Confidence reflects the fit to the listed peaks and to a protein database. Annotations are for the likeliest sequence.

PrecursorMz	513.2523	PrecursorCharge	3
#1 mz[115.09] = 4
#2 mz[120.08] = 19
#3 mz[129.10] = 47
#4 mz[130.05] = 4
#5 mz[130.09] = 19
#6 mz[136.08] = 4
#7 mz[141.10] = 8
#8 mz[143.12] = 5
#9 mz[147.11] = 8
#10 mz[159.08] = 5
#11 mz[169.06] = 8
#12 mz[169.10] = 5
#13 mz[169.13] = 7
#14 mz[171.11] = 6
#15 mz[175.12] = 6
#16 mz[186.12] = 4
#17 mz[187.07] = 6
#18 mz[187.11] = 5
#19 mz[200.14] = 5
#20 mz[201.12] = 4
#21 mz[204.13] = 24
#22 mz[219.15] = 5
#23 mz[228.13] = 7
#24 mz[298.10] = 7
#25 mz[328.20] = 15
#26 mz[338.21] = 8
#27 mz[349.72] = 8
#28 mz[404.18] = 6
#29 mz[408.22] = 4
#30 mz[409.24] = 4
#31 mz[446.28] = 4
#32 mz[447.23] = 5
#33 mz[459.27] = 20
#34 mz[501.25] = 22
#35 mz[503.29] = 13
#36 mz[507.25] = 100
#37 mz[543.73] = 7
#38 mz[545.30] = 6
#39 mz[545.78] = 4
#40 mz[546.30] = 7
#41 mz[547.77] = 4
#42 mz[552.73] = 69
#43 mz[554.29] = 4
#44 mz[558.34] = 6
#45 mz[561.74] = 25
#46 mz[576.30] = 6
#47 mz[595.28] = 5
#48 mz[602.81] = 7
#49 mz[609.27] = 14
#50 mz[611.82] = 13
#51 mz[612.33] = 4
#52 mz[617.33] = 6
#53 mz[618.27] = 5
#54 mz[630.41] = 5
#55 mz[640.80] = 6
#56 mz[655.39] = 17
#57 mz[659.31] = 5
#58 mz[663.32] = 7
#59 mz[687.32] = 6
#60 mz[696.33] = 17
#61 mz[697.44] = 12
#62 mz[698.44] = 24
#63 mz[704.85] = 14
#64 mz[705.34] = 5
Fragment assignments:
mz,ion
147.11,y1+ +K
204.13,y2+ +G
704.85,y12++
618.27,b10++
696.33,b12++ +VG
129.10,y1-H2O+
130.09,y1-NH3+
186.12,y2-H2O+
187.11,y2-NH3+
609.27,b10-H2O++
687.32,b12-H2O++
507.25,prec-H2O+++
Sequence: EETIM(+15.99)EETKQVGK
Probability correct: 85%
Molecular formula: C63H108N16O26S
Theoretical neutral mass: 1536.7341 Da
Precursor mass error: +0.6 ppm
Bond coverage: 4 of 12
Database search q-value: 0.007
Precursor neutral mass: 1536.735 Da
Order not fixed by the main ion series: E2-Q10

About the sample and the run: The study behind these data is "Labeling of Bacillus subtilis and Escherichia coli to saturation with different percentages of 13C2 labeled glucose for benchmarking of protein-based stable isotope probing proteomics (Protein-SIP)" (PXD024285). The study covers Escherichia coli and Bacillus subtilis subsp. subtilis 6051-HGW. Sample details: strain: K12; material: cells; medium: M9 minimal medium with glucose; treatment: glucose-2-13C labeling; dose: 0% 13C2 glucose (natural abundance). The digest was prepared with trypsin. Acquisition: HCD on Q Exactive Plus.